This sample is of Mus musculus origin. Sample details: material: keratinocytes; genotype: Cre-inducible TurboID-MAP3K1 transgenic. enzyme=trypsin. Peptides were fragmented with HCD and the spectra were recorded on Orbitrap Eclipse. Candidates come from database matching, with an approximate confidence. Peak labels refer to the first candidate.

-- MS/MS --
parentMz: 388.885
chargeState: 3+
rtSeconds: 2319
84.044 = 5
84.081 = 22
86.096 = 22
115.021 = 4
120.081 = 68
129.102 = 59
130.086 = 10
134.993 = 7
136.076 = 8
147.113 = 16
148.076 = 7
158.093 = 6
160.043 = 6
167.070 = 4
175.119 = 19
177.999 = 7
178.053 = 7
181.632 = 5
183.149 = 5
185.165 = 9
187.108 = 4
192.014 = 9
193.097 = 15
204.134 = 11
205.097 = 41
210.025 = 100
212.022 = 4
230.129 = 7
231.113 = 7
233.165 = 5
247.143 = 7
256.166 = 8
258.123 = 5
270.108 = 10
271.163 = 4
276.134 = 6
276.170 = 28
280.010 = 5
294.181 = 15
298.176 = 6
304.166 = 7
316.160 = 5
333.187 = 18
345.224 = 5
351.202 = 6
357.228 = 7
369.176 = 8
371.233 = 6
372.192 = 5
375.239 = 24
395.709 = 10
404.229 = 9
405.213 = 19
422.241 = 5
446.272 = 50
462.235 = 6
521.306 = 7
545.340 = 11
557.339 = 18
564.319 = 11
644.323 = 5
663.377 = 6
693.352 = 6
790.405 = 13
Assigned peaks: 84.044 (imm Q-NH3) | 84.081 (imm K-NH3) | 120.081 (imm F) | 129.102 (y1-H2O) | 130.086 (y1-NH3) | 147.113 (y1) | 276.170 (b2) | 294.181 (y2) | 357.228 (b3-H2O) | 369.176 (int VPD[+57.0215]) | 375.239 (b3) | 395.709 (y6++) | 404.229 (y3-H2O) | 405.213 (y3-NH3) | 422.241 (y3) | 521.306 (y4) | 693.352 (y5) | 790.405 (y6)
Candidates, best first:
1. FKVPD[+57.0215]VQFK - 0.90
Chemical formula: C56H85N13O14; Monoisotopic mass: 1163.6339 Da; Share of listed intensity explained: 38%; Protein's organism: Mus musculus; Precursor neutral mass: 1163.633 Da; Stretches of unproven order: F1-K2